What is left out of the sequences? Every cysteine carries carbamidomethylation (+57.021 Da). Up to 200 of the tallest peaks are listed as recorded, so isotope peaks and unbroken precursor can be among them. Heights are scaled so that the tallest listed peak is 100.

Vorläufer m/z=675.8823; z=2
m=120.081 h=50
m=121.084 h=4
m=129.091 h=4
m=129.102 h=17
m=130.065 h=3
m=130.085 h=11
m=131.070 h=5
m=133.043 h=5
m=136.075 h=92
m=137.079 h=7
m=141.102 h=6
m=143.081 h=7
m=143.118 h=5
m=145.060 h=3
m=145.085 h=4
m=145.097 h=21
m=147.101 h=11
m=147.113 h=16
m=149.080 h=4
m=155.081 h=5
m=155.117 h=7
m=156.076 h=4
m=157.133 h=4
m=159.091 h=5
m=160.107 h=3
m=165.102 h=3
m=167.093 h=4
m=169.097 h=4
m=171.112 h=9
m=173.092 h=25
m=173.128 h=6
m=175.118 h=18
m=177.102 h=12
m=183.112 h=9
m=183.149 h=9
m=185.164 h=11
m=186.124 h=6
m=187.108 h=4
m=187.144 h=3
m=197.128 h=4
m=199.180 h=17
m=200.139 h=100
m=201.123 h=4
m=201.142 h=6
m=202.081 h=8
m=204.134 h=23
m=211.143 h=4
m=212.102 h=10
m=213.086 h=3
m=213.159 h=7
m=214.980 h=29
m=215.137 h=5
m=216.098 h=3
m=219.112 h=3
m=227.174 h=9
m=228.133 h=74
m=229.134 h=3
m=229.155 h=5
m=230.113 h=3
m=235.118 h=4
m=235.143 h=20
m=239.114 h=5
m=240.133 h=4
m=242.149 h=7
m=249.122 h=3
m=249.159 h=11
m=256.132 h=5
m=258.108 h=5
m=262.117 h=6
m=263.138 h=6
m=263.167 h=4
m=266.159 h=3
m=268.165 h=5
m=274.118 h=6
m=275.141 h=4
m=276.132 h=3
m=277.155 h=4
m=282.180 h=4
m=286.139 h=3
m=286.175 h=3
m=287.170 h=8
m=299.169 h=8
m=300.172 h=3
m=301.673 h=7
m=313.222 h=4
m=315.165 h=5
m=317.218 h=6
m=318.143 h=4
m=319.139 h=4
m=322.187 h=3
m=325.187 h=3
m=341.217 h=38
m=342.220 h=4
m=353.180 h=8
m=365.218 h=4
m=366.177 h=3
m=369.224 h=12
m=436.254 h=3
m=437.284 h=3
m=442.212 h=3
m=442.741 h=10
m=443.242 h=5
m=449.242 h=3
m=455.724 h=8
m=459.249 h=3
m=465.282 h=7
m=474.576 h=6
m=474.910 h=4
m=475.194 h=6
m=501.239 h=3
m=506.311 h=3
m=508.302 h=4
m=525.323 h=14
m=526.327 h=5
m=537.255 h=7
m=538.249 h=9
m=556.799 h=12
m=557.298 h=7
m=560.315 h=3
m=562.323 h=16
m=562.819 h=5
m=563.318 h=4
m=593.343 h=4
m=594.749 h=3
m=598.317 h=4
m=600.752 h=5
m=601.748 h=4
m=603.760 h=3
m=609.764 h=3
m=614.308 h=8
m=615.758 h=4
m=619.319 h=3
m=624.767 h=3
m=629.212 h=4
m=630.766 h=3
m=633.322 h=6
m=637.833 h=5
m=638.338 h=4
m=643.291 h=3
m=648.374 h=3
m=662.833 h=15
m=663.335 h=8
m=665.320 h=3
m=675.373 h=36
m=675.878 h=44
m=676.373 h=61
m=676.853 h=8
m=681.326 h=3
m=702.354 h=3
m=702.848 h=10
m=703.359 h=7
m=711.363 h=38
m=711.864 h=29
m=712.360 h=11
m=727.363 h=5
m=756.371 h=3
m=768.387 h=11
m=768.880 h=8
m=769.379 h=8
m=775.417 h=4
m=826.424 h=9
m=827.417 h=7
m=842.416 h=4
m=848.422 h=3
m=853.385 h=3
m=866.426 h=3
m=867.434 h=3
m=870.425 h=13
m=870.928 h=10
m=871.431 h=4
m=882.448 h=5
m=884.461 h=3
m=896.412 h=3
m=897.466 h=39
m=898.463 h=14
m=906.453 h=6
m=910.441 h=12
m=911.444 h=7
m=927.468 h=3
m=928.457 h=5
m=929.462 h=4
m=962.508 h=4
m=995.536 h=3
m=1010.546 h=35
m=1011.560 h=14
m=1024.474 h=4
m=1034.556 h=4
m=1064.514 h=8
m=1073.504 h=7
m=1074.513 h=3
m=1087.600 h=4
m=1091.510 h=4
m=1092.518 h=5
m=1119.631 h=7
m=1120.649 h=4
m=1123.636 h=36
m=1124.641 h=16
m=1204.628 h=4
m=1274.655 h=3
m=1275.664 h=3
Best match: NILIAVETASLGK and a sodium ion in place of a proton (+21.982 Da), position not fixed by the fragments, weak, 45% / NILIAVETASIGK, carrying a sodium ion in place of a proton (+21.982 Da) at an undetermined site, weak, 45%
I/L variants: identical fragment masses.
Peak assignments under the best match: {"129.102": "y(1)-H2O", "130.085": "y(1)-NH3", "147.113": "y(1)", "186.124": "y(2)-H2O", "187.108": "y(2)-NH3", "200.139": "a(2)", "201.142": "a(2) 13C", "204.134": "y(2)", "228.133": "b(2)", "229.134": "b(2) 13C", "313.222": "a(3)", "317.218": "y(3)", "341.217": "b(3)", "342.220": "b(3) 13C", "562.323": "y(11)^2", "675.878": "precursor^2", "727.363": "y(7)", "826.424": "y(8)", "897.466": "y(9)", "898.463": "y(9) 13C", "1010.546": "y(10)", "1034.556": "b(10)", "1123.636": "y(11)", "1124.641": "y(11) 13C"}

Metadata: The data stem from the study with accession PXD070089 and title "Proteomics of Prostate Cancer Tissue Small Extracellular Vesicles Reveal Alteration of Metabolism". The sample under study is from Mus musculus. Sample conditions: material: prostate tissue small extracellular vesicles; extract: ultracentrifugation with iodixanol density cushion. Protein cleavage by trypsin. The measurements used Q Exactive HF as the mass spectrometer and HCD for fragmentation.